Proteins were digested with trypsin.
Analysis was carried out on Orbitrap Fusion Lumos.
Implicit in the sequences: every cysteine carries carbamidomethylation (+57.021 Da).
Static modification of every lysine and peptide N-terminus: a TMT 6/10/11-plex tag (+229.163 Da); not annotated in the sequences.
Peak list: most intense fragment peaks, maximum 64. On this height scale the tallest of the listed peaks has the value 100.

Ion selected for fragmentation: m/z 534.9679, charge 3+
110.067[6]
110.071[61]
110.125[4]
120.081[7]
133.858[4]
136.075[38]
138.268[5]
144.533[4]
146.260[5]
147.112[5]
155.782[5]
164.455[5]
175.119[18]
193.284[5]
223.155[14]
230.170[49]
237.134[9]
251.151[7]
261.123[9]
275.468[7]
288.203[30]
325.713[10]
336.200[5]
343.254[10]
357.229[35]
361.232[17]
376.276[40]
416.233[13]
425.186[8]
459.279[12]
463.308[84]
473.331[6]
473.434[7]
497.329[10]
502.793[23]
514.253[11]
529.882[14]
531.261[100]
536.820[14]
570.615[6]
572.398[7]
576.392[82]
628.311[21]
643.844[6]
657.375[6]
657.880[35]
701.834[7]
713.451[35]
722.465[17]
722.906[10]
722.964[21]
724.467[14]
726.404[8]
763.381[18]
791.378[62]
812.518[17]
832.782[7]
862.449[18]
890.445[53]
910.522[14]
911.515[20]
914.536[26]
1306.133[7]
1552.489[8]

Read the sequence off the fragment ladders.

Neutral mass 1601.882 Da (precursor m/z 534.9679, 3+).

y series from the C-terminal end, starting value H2O + H+ (19.018):
y1 376.276: +357.258 = K(+229.16)
y2 463.308: +87.032 = S
y3 576.392: +113.084 = L/I
y4 713.451: +137.059 = H
y5 812.518: +99.067 = V
The gap from the last y ion to the whole peptide (MH+) is 790.37, which corresponds to a gap, not read here

Series: b; read from: N-terminus; start: a proton (1.007):
b ion 416.233: +415.226 = a mass that would fit W, or A + D, or E + G, after taking off the terminal +229.16
b ion 531.261: +115.028 = D
b ion 628.311: +97.050 = P
b ion 791.378: +163.067 = Y
b ion 890.445: +99.067 = V

Result: [415.226 Da]DPYVHLSK, incomplete where a mass is shown. L stands for leucine or isoleucine, which have the same mass.

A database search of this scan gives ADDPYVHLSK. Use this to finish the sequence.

The gap of 415.226 is [TMT6plex]-AD, calculated 415.227.
Calculated mass 1601.882 Da; observed 1601.882 Da.

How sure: confident, 99%
Peak assignments: 110.07 -> immonium H; 136.08 -> immonium Y; 223.16 -> y2-18^2; 230.17 -> cleaved tag; 237.13 -> int. VH; 251.15 -> int. HL; 261.12 -> int. PY; 357.23 -> y4^2; 376.28 -> y1; 416.23 -> b2; 463.31 -> y2; 514.25 -> b7^2; 531.26 -> b3; 536.82 -> y7^2; 576.39 -> y3; 628.31 -> b4; 713.45 -> y4; 763.38 -> a5; 791.38 -> b5; 812.52 -> y5; 862.45 -> a6; 890.45 -> b6